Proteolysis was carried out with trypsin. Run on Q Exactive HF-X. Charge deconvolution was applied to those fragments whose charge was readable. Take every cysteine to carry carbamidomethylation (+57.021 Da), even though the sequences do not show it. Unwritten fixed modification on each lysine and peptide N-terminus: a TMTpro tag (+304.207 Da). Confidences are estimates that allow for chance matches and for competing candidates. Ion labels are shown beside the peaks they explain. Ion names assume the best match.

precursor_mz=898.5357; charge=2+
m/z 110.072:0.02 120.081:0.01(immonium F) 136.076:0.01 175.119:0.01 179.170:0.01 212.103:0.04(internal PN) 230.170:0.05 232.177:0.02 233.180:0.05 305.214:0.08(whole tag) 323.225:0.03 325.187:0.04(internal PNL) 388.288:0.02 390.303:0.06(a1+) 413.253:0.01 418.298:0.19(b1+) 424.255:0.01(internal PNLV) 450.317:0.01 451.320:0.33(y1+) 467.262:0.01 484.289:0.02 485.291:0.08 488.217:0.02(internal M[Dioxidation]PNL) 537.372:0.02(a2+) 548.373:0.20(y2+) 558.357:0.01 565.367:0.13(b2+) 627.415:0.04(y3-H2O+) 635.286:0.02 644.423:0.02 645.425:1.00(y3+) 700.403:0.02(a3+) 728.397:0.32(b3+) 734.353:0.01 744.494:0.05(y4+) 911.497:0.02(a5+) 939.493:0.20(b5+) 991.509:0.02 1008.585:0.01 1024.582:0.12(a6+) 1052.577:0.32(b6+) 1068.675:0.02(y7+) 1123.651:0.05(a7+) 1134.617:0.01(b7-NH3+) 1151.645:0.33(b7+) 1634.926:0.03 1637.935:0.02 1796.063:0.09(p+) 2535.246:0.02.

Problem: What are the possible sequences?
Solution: LFM[Dioxidation]PNLVPPK (confidence 90%)

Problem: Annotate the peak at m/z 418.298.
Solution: For m/z 418.298, the assignment is b1+: the first residue (L), charge 1+.

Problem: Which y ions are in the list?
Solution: y1, y2, y3, y4 and y7.